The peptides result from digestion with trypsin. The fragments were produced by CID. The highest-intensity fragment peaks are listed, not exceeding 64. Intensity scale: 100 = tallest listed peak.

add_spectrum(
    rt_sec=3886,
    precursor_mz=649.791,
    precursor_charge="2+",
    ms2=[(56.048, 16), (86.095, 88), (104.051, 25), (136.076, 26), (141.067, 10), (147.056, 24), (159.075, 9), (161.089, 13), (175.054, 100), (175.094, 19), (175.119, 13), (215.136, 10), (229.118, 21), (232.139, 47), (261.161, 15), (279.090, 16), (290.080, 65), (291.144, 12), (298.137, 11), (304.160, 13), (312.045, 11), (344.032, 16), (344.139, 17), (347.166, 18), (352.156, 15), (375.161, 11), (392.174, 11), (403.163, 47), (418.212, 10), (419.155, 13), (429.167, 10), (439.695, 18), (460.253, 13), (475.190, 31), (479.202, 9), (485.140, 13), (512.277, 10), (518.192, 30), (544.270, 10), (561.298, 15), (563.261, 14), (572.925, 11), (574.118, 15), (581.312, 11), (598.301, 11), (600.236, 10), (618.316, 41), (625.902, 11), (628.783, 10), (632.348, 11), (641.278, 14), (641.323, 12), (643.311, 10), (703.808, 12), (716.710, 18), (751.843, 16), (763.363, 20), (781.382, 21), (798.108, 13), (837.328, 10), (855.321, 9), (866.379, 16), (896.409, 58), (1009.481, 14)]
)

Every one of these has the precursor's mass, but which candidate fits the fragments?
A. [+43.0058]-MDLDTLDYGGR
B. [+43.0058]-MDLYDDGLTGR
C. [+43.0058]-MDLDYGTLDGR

[+43.0058]-MDLDYGTLDGR, listed as C.

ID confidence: fairly confident, 90%
Interpreted peaks: {"L/I immonium": 86.10, "M immonium": 104.05, "Y immonium": 136.08, "internal GT-H2O": 141.07, "internal GT": 159.08, "b1": 175.05, "y1": 175.12, "internal TL": 215.14, "internal DL": 229.12, "y2": 232.14, "b2": 290.08, "y3": 347.17, "b3": 403.16, "y4": 460.25, "b4": 518.19, "y5-NH3": 544.27, "y5": 561.30, "y6": 618.32, "precursor-NH3++": 641.28, "y7-H2O": 763.36, "y7": 781.38, "y8": 896.41, "y9": 1009.48}